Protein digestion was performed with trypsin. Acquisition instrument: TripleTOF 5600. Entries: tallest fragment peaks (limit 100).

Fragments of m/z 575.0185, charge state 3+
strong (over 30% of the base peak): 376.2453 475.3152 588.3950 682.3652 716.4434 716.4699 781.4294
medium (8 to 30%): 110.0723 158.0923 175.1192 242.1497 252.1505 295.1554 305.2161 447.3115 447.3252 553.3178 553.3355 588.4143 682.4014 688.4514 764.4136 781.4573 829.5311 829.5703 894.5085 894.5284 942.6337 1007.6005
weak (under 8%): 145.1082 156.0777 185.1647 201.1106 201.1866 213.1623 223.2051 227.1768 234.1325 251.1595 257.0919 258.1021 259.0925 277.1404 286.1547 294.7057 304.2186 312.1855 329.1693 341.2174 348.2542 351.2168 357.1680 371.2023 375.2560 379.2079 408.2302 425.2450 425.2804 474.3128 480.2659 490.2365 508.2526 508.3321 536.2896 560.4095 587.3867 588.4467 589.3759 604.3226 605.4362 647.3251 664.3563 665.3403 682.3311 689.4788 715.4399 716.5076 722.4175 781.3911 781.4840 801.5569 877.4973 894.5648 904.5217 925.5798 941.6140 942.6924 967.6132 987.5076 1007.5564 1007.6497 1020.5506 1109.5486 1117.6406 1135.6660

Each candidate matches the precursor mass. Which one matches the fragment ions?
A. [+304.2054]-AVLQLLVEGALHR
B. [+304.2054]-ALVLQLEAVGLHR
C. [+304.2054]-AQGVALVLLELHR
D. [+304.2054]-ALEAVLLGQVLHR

[+304.2054]-AVLQLLVEGALHR, labeled A.

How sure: almost certain, 99%
Ions assigned:
Imm-H 110.0723
y1-NH3 158.0923
y1 175.1192
internal-LL 227.1768
internal-LQ 242.1497
y2-NH3 295.1554
internal-VLQ 341.2174
a1 348.2542
b1 376.2453
internal-GALH 379.2079
y3-NH3 408.2302
a2 447.3252
b2 475.3152
y5-NH3 536.2896
y5 553.3178
a3 560.4095
b3 588.3950
y6-H2O 664.3563
y6-NH3 665.3403
y6 682.3652
b4 716.4699
y7-NH3 764.4136
y7 781.4294
b5 829.5311
y8-NH3 877.4973
y8 894.5085
b6 942.6337
y9 1007.6005
y10-H2O 1117.6406
y10 1135.6660